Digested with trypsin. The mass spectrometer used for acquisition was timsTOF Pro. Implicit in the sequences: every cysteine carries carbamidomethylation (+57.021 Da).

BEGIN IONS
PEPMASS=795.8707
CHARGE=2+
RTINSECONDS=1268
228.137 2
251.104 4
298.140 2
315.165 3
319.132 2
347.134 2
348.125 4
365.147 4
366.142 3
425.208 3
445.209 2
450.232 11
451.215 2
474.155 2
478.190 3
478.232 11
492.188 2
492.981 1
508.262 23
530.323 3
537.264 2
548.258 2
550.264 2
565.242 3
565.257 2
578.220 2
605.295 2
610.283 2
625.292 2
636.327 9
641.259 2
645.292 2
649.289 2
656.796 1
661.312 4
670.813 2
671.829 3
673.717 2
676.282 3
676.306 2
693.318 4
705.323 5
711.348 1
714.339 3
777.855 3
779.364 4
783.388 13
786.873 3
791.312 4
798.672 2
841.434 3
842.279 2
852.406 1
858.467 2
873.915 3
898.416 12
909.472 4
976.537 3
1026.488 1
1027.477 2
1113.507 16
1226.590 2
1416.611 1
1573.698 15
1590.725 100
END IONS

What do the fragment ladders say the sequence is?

The neutral mass calculated from the precursor m/z 795.8707 and charge 2+ is 1589.727 Da.

With water plus a proton (19.018) as the starting point, the y ladder from the C-terminus reads:
y ion 508.262: +489.244 = residues left unassigned
y ion 636.327: +128.065 = Q
y ion 783.388: +147.061 = F
y ion 898.416: +115.028 = D
y ion 1026.488: +128.072 = Q
y ion 1113.507: +87.019 = S
y ion 1226.590: +113.083 = L/I
Last y ion to whole peptide (MH+): 364.14 = residues left unassigned

b series, N-terminal end first, starting from the mass of a proton (1.007):
b2 251.104: +250.097 = tentatively S + Y, order unknown
b3 365.147: +114.043 = N
b4 478.232: +113.085 = L/I
b5 565.257: +87.025 = S
b6 693.318: +128.061 = Q
b ion 1416.611: +723.293 = residues left unassigned
Gap from the last b ion to MH+ - H2O: 156.11 = R

b 1416.611 plus y 508.262 differs from the neutral mass plus two protons by 333.13 = tentatively F + W, or M(+15.99) + W, order unknown

Result: (250.097 Da)NLSQDFQ(333.13 Da)R, incomplete where a mass is shown. Any L could be I.

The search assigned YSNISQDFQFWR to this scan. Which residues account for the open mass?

YS weighs 250.095, for the gap of 250.097.
FW weighs 333.148, for the gap of 333.13.
Peptide mass: 1589.726 Da (calculated).

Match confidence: 99%
Fragment matches:
  251.104 b2
  315.165 internal-SNI
  347.134 b3-H2O
  348.125 b3-NH3
  365.147 b3
  450.232 a4
  478.190 internal-SQDF
  478.232 b4
  508.262 y3
  537.264 a5
  548.258 y8-H2O^2
  565.257 b5
  605.295 y9-NH3^2
  636.327 y4
  670.813 y10^2
  676.282 b6-NH3
  693.318 b6
  705.323 y11-H2O^2
  714.339 y11^2
  783.388 y5
  786.873 parent-H2O^2
  791.312 b7-NH3
  898.416 y6
  1026.488 y7
  1113.507 y8
  1226.590 y9
  1416.611 b11
  1590.725 parent